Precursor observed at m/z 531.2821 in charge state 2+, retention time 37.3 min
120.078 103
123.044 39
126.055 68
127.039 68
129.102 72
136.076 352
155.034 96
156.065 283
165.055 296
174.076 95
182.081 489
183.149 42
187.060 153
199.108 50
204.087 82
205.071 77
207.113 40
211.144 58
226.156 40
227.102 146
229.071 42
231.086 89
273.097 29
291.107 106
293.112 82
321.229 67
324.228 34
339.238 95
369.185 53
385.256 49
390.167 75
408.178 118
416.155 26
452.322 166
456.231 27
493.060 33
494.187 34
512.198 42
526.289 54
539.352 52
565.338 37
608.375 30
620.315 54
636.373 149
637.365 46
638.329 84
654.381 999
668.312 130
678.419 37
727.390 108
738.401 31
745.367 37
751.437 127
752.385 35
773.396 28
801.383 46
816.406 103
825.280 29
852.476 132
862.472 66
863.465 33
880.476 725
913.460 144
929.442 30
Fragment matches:
m/z 182.08: y1 +Y
m/z 408.18: y3 +PE
m/z 226.16: b2 +KP
m/z 339.24: b3 +I
m/z 452.32: b4 +I
m/z 539.35: b5 +S
m/z 654.38: b6 +D
m/z 751.44: b7 +P
m/z 880.48: b8 +E
m/z 293.11: y2-18
m/z 390.17: y3-18
m/z 321.23: b3-18
m/z 636.37: b6-18
m/z 862.47: b8-18
m/z 852.48: a8
m/z 183.15: int. PI-28
m/z 199.11: int. PE-28
m/z 211.14: int. PI
m/z 227.10: int. PE
m/z 324.23: int. PII
m/z 526.29: int. PIISD
m/z 136.08: Imm-Y
Ranked matches:
1. KPIISDPEY, probability 0.99
Mods: none | Precursor mass error: +5.2 ppm | Matched intensity: 57% | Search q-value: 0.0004 | From protein: Phosphatidylinositol 3,4,5-trisphosphate 5-phosphatase 1 (INPP5D, Q92835) | Residues: 788-796

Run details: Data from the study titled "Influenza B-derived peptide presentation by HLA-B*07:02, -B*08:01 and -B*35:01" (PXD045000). Sampled organism(s): Homo sapiens. Recorded for this sample: strain: C1R.B*35:01; material: B-lymphoblastoid cells; genotype: transfected with HLA-B*35:01; treatment: uninfected; extract: HLA class I peptides immunopurified with W6/32 antibody; fraction: pool 4. The spectra come from peptides that were not subjected to protease digestion. Measured on Q Exactive.